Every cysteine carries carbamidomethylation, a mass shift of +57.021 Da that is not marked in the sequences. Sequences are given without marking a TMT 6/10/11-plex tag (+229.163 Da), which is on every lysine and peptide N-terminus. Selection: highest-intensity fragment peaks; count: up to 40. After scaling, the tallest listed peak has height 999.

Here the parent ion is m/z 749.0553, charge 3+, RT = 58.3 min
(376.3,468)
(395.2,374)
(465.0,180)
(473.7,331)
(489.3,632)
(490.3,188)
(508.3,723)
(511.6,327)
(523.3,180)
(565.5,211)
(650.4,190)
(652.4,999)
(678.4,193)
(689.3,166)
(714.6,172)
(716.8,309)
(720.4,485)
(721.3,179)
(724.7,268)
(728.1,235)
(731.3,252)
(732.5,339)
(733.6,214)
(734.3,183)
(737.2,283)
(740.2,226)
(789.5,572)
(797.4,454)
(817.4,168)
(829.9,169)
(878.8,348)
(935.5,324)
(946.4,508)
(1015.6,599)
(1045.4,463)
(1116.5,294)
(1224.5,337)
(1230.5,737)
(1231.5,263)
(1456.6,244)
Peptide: TES[Formyl]NQEVANPEHYIK (confidence 60%); or T[Formyl]ESNQEVANPEHYIK (confidence 25%)
From protein: Eukaryotic translation initiation factor 4E (EIF4E, P06730)
Precursor neutral mass: 2244.144 Da
Interpreted peaks (best match): y(1) 376.3 | y(2) 489.3 | y(2) iso1 490.3 | y(6)++ 508.3 | b(7)++ 523.3 | y(7)++ 565.5 | y(9)++ 650.4 | y(3) 652.4 | b(4) 689.3 | y(4) 789.5 | b(12)++ 797.4 | b(5) 817.4 | b(13)++ 878.8 | b(14)++ 935.5 | b(6) 946.4 | y(6) 1015.6 | b(7) 1045.4 | b(8) 1116.5 | b(9) 1230.5 | b(9) iso1 1231.5 | b(11) 1456.6

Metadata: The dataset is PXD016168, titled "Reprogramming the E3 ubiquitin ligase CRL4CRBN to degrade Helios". The biological source of the sample is Homo sapiens. Recorded for this sample: run type: fraction series; strain: Jurkat; material: cells; health: T-cell acute lymphoblastic leukemia cell line; time: 4 hours; tmt channels: vehicle (DMSO) x3, ALV1 1 µM, ALV2 1 µM; fraction: 1. Cleaved with trypsin. Measured on Orbitrap Fusion Lumos (CID). The fragment scans are low resolution (about ±0.5 m/z).